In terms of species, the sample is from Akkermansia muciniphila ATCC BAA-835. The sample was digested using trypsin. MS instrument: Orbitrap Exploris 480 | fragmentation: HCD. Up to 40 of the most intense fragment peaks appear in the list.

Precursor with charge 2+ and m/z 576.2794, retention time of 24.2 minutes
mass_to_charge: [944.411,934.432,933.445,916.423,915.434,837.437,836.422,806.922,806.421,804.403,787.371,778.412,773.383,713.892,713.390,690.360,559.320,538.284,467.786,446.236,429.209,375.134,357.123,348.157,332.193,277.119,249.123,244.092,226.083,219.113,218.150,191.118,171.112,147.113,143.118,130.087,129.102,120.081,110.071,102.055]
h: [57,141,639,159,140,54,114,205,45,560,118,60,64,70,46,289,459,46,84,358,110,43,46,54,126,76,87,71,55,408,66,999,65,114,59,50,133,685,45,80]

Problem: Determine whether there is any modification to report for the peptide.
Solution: Nope.

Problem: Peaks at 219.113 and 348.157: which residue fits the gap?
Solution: The gap is 129.044, which matches glutamate (E), residue mass 129.043.

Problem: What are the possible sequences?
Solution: AFENMLNNAK
P(correct): 99%

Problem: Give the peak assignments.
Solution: 102.055 -> imm(E), 120.081 -> imm(F), 129.102 -> y1-H2O, 130.087 -> y1-NH3, 147.113 -> y1, 191.118 -> a2, 218.150 -> y2, 219.113 -> b2, 226.083 -> EN-H2O internal, 244.092 -> EN internal, 249.123 -> FE-CO internal, 277.119 -> FE internal, 332.193 -> y3, 348.157 -> b3, 357.123 -> ENM-H2O internal, 375.134 -> ENM internal, 429.209 -> y4-NH3, 446.236 -> y4, 559.320 -> y5, 690.360 -> y6, 787.371 -> y7-NH3, 804.403 -> y7, 915.434 -> y8-H2O, 916.423 -> y8-NH3, 933.445 -> y8